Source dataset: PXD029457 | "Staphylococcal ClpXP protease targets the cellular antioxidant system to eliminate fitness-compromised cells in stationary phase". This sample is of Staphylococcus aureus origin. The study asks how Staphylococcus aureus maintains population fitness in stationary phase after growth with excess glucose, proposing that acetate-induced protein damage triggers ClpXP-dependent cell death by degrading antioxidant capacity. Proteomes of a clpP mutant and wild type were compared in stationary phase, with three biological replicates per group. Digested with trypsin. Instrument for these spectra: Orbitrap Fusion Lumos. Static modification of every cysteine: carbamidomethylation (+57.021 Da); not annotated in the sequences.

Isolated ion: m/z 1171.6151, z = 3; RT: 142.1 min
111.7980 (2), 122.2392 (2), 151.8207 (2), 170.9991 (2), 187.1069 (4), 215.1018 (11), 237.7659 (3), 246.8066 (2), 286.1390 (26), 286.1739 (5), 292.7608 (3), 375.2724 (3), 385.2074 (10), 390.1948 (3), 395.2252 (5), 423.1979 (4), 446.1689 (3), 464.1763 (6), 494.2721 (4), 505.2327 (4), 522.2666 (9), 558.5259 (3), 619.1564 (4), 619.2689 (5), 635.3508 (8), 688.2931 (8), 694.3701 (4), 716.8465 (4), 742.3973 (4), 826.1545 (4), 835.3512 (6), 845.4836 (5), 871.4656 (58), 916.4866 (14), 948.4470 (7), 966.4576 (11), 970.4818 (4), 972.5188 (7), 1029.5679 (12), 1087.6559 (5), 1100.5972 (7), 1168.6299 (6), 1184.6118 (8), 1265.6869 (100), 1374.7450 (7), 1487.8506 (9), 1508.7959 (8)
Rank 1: DVAVIGGGNSGVEAAIDLAGIVNHVTLFEFASELK
Probability: 60%
Next best: none of these, probability 40%
Neutral mass: 3511.823 Da
Fragment assignments: 187.1069 a2+, 215.1018 b2+, 286.1390 b3+, 385.2074 b4+, 694.3701 y6+, 970.4818 y8+, 1184.6118 y10+, 1265.6869 y11-H2O+